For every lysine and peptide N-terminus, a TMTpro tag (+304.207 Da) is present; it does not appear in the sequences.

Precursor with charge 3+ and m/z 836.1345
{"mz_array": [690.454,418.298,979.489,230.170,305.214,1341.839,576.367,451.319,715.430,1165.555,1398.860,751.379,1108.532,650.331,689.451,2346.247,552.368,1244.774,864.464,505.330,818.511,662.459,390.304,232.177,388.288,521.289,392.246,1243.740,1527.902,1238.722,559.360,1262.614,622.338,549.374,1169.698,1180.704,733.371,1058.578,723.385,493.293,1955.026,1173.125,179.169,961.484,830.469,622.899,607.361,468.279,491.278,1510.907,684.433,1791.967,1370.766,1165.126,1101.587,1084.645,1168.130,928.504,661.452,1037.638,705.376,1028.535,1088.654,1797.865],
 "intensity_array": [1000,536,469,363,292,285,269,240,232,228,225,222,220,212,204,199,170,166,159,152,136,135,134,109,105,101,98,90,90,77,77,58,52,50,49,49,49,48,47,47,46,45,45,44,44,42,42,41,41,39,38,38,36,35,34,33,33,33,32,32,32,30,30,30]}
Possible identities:
1. SEETLDEGPPKYTK (near certain, 99%)
PTMs: only the fixed ones
Elemental formula: C93[13C]21H183N19[15N]6O36
Mass error: +1.3 ppm
Matched intensity: 45%
Bonds covered: 12 of 13
Species: Mus musculus
Observed mass: 2505.382 Da
Residues whose order the peaks leave open: P10-K11
What each peak is: 979.489 = b6 | 305.214 = whole tag | 1341.839 = y6 | 451.319 = y1 | 715.430 = y3 | 1165.555 = b8 | 1398.860 = y7 | 751.379 = b4 | 1108.532 = b7 | 650.331 = b3 | 552.368 = y2 | 864.464 = b5 | 521.289 = b2 | 392.246 = b1 | 1527.902 = y8 | 1262.614 = b9 | 622.338 = a3 | 733.371 = b4-H2O | 723.385 = a4 | 493.293 = a2 | 1955.026 = b12 | 961.484 = b6-H2O | 622.899 = y5(2+) | 684.433 = int. GPPK | 1791.967 = b11 | 1028.535 = b13(2+)

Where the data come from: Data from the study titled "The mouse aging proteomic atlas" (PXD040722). The sample was obtained from Mus musculus. Recorded for this sample: strain: C57BL/6J; genotype: wild type; mixed in run: ages 6, 15, 24 and 30 months. Enzyme: trypsin. The experiment used Orbitrap Fusion Lumos as its mass spectrometer.